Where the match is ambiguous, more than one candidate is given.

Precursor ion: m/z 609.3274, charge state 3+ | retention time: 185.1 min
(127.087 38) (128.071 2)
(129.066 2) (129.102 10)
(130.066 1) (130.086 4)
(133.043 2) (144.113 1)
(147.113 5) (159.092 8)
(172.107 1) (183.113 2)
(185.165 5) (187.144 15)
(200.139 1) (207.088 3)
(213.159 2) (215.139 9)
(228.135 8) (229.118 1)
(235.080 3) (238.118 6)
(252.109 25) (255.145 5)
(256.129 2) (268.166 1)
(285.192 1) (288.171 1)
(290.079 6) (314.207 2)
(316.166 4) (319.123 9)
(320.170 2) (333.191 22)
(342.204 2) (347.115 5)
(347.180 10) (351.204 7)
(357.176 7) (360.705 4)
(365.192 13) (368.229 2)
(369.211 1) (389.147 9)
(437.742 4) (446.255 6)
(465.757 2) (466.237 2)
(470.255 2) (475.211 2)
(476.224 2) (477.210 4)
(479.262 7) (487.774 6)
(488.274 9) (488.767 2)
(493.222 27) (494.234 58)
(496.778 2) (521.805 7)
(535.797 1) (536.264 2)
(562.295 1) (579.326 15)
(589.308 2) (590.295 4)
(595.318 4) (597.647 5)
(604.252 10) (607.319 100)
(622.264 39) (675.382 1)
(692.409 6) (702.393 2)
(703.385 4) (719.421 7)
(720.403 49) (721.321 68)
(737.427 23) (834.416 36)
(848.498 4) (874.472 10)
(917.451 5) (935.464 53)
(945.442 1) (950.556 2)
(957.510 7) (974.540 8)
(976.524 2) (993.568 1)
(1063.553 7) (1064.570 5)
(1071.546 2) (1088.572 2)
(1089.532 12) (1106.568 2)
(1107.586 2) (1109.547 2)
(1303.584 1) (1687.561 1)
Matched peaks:
y1 +K	147.11
y2 +W	333.19
y3 +C(+57.02)	493.22
y4 +E	622.26
y6 +LV	834.42
y7 +T	935.46
y8 +K(+43.01)	1106.57
b2 +HN	252.11
b3 +L	365.19
b4 +E	494.23
b5 +I	607.32
b6 +I	720.40
b6²⁺	360.71
b7²⁺ +K(+43.01)	446.26
b8²⁺ +T	496.78
y1-H2O	129.10
y1-NH3	130.09
y2-NH3	316.17
y3-H2O	475.21
y4-H2O	604.25
y7-H2O	917.45
y8-NH3	1089.53
b2-NH3	235.08
b3-H2O	347.18
b4-H2O	476.22
b4-NH3	477.21
b5-H2O	589.31
b5-NH3	590.30
b6-H2O	702.39
b7-NH3	874.47
b7-NH3²⁺	437.74
b8-H2O	974.54
b8-H2O²⁺	487.77
a4	466.24
a5	579.33
a6	692.41
internal LV-CO	185.17
internal TL-CO	187.14
internal NL-CO	200.14
internal LV	213.16
internal TL	215.14
internal NL	228.14
internal VE	229.12
internal IK(+43.01)	285.19
internal EC(+57.02)	290.08
internal TLV	314.21
internal C(+57.02)W-CO	319.12
internal LVE	342.20
internal C(+57.02)W	347.12
internal NLE	357.18
internal VEC(+57.02)	389.15
Imm-C(cam)	133.04
Imm-W	159.09
Call: HNLEIIK(+43.01)TLVEC(+57.02)WK 0.99
Mods: carbamylation on K7 and carbamidomethylation on C12
Theoretical neutral mass: 1824.9556 Da
Backbone bonds with an ion: 11 of 13

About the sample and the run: Source organism: Homo sapiens. Proteolysis was carried out with trypsin. The experiment used HCD for fragmentation.